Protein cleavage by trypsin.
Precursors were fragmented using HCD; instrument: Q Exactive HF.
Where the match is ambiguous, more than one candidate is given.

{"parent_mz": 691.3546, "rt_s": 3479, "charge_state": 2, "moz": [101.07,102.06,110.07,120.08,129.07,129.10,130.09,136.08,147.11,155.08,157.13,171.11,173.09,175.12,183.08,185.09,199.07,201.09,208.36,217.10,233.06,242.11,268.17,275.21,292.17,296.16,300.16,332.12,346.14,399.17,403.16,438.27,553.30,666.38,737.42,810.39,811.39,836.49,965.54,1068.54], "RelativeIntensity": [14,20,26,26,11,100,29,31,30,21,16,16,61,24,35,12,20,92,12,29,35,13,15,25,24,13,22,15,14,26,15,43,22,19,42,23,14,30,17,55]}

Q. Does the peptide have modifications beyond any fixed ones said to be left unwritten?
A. None.

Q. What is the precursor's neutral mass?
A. In daltons, 1380.695, from (m/z − 1.00728) × 2.

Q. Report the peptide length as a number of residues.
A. It has 12 residues.

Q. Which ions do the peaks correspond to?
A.
y1+ 147.11
y2+ 275.21
y3+ 438.27
y4+ 553.30
y5+ 666.38
y6+ 737.42
y7+ 836.49
y8+ 965.54
y9+ 1068.54
b2+ 201.09
y1-H2O+ 129.10
y1-NH3+ 130.09
b2-H2O+ 183.08
b3-H2O+ 296.16
b4-H2O+ 399.17
a1+ 102.06
a2+ 173.09
int. VA 171.11
int. IC 217.10
int. CE 233.06
int. YK 292.17
int. EVA 300.16
int. CEV 332.12
int. ICE 346.14
immonium Y 136.08

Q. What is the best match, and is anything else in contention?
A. EAICEVALDYKK
Est. probability: 99%

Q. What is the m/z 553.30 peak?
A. It is y4+ at m/z 553.30: the last 4 residues (DYKK), charge 1+.

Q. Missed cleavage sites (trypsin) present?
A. 1, C-terminal to K11.

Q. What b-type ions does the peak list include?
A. b2.